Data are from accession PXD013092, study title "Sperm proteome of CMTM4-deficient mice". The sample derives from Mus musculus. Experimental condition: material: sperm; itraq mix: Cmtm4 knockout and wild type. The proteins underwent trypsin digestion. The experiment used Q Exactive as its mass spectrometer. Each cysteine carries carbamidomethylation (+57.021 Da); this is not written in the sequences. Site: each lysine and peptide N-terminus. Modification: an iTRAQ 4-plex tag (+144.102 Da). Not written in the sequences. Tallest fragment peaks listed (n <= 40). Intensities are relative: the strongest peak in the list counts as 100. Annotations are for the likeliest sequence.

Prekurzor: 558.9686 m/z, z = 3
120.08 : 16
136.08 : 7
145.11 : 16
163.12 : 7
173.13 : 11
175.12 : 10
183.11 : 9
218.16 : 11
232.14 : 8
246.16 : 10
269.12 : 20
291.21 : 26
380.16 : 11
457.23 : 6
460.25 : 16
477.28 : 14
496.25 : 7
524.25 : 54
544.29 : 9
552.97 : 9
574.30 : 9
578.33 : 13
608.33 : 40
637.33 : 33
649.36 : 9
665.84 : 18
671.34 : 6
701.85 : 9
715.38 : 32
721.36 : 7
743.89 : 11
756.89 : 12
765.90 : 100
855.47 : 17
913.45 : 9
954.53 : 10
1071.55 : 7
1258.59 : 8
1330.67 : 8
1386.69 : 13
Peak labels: no assignments
Top hit: unknown
Observed mass: 1673.884 Da